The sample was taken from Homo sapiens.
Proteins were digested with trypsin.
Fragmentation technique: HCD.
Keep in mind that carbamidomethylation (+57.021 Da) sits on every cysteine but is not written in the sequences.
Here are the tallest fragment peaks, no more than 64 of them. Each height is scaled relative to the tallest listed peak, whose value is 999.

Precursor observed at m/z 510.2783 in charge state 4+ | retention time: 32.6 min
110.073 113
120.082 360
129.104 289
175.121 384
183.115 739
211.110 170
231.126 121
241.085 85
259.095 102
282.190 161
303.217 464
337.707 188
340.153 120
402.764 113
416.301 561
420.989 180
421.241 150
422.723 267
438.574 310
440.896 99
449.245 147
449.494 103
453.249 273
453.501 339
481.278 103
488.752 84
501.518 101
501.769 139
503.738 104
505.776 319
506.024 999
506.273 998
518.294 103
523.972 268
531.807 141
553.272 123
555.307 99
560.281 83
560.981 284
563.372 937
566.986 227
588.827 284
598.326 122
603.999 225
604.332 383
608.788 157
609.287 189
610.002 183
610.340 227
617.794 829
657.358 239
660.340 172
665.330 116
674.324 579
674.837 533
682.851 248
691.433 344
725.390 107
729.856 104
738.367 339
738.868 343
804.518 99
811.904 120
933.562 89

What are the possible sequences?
{"[-17.0265]-QVEEKKHNEEIQFLKR": 0.99}

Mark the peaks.
110.073: immonium H; 120.082: immonium F; 175.121: y1; 183.115: a2; 211.110: b2; 241.085: internal EE-H2O; 259.095: internal EE; 282.190: y4 2+; 303.217: y2; 337.707: y5-NH3 2+; 340.153: b3; 402.764: y6 2+; 416.301: y3; 422.723: b7-H2O 2+; 438.574: y10 3+; 481.278: y11 3+; 488.752: b8 2+; 505.776: precursor-H2O 4+; 506.024: precursor-NH3 4+; 506.273: precursor-NH3 4+ 13C; 523.972: y12 3+; 531.807: y8 2+; 553.272: b9 2+; 563.372: y4; 566.986: y13 3+; 588.827: y9 2+; 608.788: b10-H2O 2+; 609.287: b10-NH3 2+; 610.002: y14 3+; 610.340: y14 3+ 13C; 617.794: b10 2+; 657.358: y10 2+; 665.330: b11-H2O 2+; 691.433: y5; 725.390: b6; 729.856: b12-NH3 2+; 738.367: b12 2+; 738.868: b12 2+ 13C; 804.518: y6; 811.904: b13 2+; 933.562: y7

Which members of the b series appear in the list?
b2, b3, b6, b8, b9, b10, b12 and b13.